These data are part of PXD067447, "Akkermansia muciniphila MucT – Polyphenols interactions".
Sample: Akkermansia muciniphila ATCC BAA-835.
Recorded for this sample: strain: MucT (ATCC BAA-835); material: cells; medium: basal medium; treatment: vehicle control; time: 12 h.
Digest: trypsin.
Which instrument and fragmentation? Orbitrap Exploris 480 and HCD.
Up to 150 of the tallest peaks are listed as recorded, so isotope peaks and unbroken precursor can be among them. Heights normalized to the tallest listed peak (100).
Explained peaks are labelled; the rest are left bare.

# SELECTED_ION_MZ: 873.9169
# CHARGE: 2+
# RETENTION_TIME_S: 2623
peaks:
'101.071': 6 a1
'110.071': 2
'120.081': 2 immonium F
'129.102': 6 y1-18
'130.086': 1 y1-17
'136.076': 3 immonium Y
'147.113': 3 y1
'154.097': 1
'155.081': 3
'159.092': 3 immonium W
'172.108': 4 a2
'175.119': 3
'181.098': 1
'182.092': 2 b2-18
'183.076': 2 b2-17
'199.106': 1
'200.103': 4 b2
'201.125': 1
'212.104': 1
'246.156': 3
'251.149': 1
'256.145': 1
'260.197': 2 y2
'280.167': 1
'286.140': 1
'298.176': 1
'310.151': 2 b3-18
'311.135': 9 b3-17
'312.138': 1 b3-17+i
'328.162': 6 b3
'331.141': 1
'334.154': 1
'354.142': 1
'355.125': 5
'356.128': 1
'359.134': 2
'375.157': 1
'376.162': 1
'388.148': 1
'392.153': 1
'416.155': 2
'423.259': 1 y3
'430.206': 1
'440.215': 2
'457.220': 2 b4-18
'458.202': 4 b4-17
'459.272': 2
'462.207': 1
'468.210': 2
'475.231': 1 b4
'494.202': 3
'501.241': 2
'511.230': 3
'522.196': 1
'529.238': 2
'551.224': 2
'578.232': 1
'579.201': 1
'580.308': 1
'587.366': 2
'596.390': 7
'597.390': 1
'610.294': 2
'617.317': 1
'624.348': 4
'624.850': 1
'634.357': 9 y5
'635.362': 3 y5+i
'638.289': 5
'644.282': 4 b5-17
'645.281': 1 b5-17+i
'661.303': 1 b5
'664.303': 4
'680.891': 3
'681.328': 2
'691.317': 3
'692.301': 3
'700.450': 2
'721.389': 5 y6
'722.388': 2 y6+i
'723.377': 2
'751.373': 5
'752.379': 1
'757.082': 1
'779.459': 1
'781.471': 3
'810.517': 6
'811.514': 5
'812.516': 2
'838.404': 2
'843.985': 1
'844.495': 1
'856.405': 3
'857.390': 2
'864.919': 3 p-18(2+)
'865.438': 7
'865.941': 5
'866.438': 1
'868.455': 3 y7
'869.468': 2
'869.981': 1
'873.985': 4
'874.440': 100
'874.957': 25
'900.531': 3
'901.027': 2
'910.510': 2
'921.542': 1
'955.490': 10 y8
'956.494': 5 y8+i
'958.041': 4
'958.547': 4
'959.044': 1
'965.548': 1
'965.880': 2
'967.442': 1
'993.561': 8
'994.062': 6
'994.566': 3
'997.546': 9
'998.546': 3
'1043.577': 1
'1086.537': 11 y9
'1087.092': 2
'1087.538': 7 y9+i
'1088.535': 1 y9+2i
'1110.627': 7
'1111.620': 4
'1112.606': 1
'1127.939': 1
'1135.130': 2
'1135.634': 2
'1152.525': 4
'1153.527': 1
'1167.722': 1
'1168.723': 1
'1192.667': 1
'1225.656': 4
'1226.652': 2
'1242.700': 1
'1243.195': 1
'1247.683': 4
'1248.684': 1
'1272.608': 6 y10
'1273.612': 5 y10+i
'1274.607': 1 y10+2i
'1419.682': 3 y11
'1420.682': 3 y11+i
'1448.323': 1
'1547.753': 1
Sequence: QAQFWMSFSPNYLK (0.99)
Molecular formula: C83H115N19O21S; Calculated monoisotopic mass: 1745.8236 Da; Precursor error: -2.5 ppm; Intensity explained: 28%; Cleavages seen: 11 of 13; Species: Akkermansia muciniphila; Neutral mass: 1745.819 Da; Order taken from the database: Q1-A2, P10-N11
Probably mixed in: ISLGVRQLEDNPWADIESRFPIGTVIKGQVR/4 at m/z 874.24, with 175.119 (y1), 201.125 (b2), 587.366 (y5), 700.450 (y6), 1167.722 (y11), 1225.656 (b11)